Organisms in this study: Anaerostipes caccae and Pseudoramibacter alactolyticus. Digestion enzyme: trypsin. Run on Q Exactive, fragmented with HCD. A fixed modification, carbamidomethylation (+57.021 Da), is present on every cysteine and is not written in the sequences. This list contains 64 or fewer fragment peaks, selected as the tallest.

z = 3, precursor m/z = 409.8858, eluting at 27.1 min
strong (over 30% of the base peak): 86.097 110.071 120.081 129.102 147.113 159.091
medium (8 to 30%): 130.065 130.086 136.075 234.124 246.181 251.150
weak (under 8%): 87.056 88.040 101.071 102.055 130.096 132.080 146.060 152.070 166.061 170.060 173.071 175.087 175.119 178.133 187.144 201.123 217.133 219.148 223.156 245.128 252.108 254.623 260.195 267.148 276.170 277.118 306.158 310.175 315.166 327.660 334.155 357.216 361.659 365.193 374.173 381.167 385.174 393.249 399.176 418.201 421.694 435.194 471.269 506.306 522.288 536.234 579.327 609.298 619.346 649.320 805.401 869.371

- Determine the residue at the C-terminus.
  The residue is lysine (K).

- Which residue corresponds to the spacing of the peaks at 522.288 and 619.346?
  The peaks are 97.058 apart, matching proline (P) with residue mass 97.053.

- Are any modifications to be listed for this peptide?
  None.

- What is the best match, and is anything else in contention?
  FFKGEPFEVK (prob. 99%)

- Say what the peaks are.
  102.055 E immonium | 120.081 F immonium | 129.102 y1-H2O | 130.086 y1-NH3 | 147.113 y1 | 246.181 y2 | 267.148 a2 | 310.175 y5²⁺ | 315.166 internal-KGE | 357.216 y3-H2O | 374.173 internal-EPF | 522.288 y4 | 609.298 b5 | 619.346 y5 | 805.401 y7

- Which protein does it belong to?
  Elongation factor P (efp, E6MEV3, Pseudoramibacter alactolyticus), residues 115 to 124.

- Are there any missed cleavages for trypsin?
  1 missed: after K3.

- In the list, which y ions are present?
  y1, y2, y4, y5 and y7.

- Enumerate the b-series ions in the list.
  b5.